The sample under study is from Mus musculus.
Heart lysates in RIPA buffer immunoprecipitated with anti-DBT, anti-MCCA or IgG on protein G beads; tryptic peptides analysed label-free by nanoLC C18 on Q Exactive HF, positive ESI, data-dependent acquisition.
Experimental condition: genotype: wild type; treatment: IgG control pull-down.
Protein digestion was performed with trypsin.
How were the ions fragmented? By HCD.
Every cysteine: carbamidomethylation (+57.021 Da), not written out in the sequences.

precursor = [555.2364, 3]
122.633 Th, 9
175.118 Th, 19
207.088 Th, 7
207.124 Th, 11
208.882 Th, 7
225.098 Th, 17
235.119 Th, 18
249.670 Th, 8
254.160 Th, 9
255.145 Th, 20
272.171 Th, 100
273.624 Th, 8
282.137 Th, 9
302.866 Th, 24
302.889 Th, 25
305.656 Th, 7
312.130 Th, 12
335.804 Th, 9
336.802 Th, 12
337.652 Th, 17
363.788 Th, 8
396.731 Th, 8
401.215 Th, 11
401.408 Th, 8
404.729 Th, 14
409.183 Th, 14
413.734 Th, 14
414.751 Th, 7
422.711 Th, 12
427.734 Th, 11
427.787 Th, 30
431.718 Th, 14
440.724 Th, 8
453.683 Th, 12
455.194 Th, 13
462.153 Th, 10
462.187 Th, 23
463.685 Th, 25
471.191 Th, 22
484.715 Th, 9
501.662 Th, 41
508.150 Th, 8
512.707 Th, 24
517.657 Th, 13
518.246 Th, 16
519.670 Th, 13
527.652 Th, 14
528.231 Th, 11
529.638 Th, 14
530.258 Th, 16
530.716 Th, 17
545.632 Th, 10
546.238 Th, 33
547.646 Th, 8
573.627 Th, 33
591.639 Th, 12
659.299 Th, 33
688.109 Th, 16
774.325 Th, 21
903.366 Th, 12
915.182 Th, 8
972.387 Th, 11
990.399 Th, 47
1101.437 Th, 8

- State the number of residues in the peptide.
  14 amino acid residues.

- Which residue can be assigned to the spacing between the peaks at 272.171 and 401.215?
  With a residue mass of 129.043, glutamate (E) matches the gap of 129.044.

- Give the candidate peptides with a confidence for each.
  {"HSSPHQSEDEEEPR": 0.99}

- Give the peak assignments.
  175.118 = y1 | 207.088 = b2-H2O | 225.098 = b2 | 254.160 = y2-H2O | 255.145 = y2-NH3 | 272.171 = y2 | 273.624 = b5^2+ | 312.130 = b3 | 337.652 = b6^2+ | 401.215 = y3 | 409.183 = b4 | 518.246 = a5 | 528.231 = b5-H2O | 530.258 = y4 | 546.238 = b5 | 659.299 = y5 | 774.325 = y6 | 903.366 = y7 | 972.387 = y8-H2O | 990.399 = y8 | 1101.437 = y9-NH3

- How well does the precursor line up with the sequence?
  The calculated m/z equals 555.2363; accordingly, the error equals +0.2 ppm.

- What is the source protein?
  Glycogen [starch] synthase, muscle (Gys1, Q9Z1E4), residues 651 to 664.